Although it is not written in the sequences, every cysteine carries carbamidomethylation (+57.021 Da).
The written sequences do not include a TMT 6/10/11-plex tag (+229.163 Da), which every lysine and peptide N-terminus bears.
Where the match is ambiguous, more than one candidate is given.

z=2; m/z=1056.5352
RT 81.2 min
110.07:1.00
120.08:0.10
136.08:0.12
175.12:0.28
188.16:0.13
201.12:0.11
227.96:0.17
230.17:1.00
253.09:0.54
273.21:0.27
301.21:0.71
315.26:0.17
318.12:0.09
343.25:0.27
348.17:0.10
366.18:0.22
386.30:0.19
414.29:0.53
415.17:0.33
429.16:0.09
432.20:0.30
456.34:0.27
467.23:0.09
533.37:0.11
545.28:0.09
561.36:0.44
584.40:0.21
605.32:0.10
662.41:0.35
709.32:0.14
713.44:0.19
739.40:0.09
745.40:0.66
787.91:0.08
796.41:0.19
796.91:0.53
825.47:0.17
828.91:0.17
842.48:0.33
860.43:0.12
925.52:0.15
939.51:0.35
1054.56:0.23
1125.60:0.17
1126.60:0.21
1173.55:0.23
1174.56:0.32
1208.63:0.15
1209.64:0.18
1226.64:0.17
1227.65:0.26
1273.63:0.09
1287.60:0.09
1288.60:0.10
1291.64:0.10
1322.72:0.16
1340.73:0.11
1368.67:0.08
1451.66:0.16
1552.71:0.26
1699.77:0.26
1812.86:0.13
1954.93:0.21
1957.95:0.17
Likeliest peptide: ALFTYNPSEDSLLPCR (confidence 0.99)
Modified residues: only the fixed ones
Chemical formula: C91[13C]4H147N22[15N]O29S
Theoretical neutral mass: 2111.0560 Da
Matched intensity: 46%
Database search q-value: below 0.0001
Peak assignments:
m/z 175.12: y1
m/z 432.20: y3
m/z 545.28: y4
m/z 745.40: y6
m/z 860.43: y7
m/z 1173.55: y10
m/z 1287.60: y11
m/z 301.21: b1
m/z 414.29: b2
m/z 561.36: b3
m/z 662.41: b4
m/z 825.47: b5
m/z 939.51: b6
m/z 318.12: y2-NH3
m/z 415.17: y3-NH3
m/z 273.21: a1
m/z 386.30: a2
m/z 533.37: a3
m/z 429.16: int PSED
m/z 120.08: immonium F
m/z 136.08: immonium Y
m/z 230.17: whole tag
m/z 1174.56: y10 iso1
m/z 1288.60: y11 iso1

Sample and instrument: In terms of species, the sample is from Drosophila melanogaster. Conditions of this sample: material: embryos; time: 18-24 h after egg laying; extract: anti-HA immunoprecipitation; mixed conditions: BRWD3-HA IP and Oregon-R control IP, 3 replicates each. Proteins were cut into peptides with trypsin. The instrument in this experiment was Orbitrap Fusion; ions were fragmented by HCD.